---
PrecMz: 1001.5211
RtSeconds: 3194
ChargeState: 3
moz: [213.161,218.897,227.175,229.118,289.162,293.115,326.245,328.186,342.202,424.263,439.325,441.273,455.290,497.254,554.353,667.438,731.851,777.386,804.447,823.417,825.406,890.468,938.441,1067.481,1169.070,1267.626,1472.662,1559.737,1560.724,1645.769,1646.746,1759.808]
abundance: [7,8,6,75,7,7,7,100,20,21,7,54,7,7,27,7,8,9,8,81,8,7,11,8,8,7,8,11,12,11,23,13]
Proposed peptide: DLVILLYETALLSSGFSLEDPQTHANR, high
Molecular formula: C134H212N34O44
Monoisotopic mass: 3001.5397 Da
Error: +0.6 ppm
Matched intensity: 71%
Cleavages seen: 11 of 26
From protein: Heat shock protein HSP 90-alpha (HSP90AA1, P07900)
Position in protein: 661-687
Measured neutral mass: 3001.541 Da
Order taken from the database: D1-L2, Y7-L12, S13-L18, P21-T23, H24-A25, N26-R27
Assigned peaks:
mz,ion
289.16,y2
497.25,y4
823.42,y7
938.44,y8
1067.48,y9
1645.77,y15
229.12,b2
328.19,b3
441.27,b4
554.35,b5
667.44,b6
213.16,internal LV
227.18,internal IL
293.12,internal YE
326.25,internal LVI
439.33,internal LVIL

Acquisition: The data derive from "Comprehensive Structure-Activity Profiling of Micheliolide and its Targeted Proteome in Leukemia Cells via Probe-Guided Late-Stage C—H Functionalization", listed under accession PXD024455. The biological source of the sample is Homo sapiens. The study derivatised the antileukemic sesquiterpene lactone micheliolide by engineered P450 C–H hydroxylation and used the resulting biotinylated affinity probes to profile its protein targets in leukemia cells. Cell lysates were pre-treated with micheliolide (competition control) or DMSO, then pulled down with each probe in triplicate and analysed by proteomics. Recorded for this sample: strain: M9-ENL1; material: cell lysate; extract: neutravidin pull-down with biotinylated micheliolide probe. The digesting enzyme was trypsin. MS2 spectra: HCD, acquired on Q Exactive Plus.